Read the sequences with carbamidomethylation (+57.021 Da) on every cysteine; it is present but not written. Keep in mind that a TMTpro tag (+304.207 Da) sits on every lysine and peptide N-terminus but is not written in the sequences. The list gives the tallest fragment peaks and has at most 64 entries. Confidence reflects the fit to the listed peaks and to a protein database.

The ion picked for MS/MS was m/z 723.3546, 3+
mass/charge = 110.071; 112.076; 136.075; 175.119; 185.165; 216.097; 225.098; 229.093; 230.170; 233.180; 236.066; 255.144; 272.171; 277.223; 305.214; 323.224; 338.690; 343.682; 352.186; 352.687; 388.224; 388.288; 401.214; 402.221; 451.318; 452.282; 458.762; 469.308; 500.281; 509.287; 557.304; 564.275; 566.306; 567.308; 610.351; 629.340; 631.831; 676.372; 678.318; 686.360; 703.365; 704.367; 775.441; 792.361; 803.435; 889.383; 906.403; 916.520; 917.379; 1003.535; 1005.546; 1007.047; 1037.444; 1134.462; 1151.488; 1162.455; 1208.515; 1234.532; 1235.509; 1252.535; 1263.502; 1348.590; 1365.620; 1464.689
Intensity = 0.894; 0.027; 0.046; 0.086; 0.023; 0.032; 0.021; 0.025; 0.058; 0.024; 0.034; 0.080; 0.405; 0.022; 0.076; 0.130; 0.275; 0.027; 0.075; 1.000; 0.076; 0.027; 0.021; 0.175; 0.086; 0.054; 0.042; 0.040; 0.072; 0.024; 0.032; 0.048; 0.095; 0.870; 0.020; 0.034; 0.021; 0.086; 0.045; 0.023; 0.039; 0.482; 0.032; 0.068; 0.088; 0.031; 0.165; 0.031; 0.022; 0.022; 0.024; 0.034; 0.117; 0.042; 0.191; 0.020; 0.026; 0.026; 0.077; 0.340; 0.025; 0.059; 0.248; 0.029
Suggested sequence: FDHVITNMNNNYEPR (very strong)
Modified residues: only the fixed ones
Molecular formula: C88[13C]7H143N25[15N]2O29S
Precursor error: -1.0 ppm
Share of listed intensity explained: 84%
Bond coverage: 14 of 14
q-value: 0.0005
Species: Homo sapiens
Ions assigned: 110.071: H immonium; 136.075: Y immonium; 175.119: y1; 216.097: internal TN; 229.093: internal NN; 255.144: y2-NH3; 272.171: y2; 305.214: cleaved tag; 343.682: b3-H2O^2+; 352.687: b3^2+; 401.214: y3; 402.221: b4^2+; 452.282: b1; 458.762: b5^2+; 500.281: b6-H2O^2+; 509.287: b6^2+; 557.304: b7-H2O^2+; 564.275: y4; 566.306: b7^2+; 567.308: b2; 631.831: b8^2+; 676.372: a3; 678.318: y5; 686.360: b3-H2O; 704.367: b3; 775.441: a4; 792.361: y6; 803.435: b4; 889.383: y7-NH3; 906.403: y7; 916.520: b5; 1037.444: y8; 1134.462: y9-NH3; 1151.488: y9; 1234.532: y10-H2O; 1235.509: y10-NH3; 1252.535: y10; 1348.590: y11-NH3; 1365.620: y11; 1464.689: y12

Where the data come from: The material is from Homo sapiens. Proteins were cut into peptides with trypsin. The spectra come from Orbitrap Exploris 480, and fragmentation was by HCD.